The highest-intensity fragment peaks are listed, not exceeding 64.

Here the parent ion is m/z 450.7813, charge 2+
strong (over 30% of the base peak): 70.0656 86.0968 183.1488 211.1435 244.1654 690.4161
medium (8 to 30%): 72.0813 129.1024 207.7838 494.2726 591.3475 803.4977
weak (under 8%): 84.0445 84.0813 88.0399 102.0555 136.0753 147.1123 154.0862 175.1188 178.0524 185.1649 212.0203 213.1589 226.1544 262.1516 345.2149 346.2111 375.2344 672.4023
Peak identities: {"70.0656": "Imm-P", "72.0813": "Imm-V", "84.0813": "Imm-K-NH3", "86.0968": "Imm-L/I", "129.1024": "y1-H2O", "147.1123": "y1", "183.1488": "a2", "185.1649": "internal LV-CO", "211.1435": "b2", "213.1589": "internal LV", "226.1544": "y2-H2O", "244.1654": "y2", "345.2149": "y3", "346.2111": "internal VVF", "591.3475": "y5", "672.4023": "y6-H2O", "690.4161": "y6", "803.4977": "y7"}
Rank 1: PLVVFTPK [99%]
Elemental formula: C45H73N9O10 | Calculated mass: 899.5480 Da | Precursor error: +0.0 ppm | Bond coverage: 6 of 7 | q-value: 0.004 | Residues the ladder does not order: V4-F5

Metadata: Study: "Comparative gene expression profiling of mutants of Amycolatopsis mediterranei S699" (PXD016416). Sample organism: Amycolatopsis mediterranei S699. The sample: material: cells. Peptides were generated by digestion with trypsin. The instrument used was Q Exactive.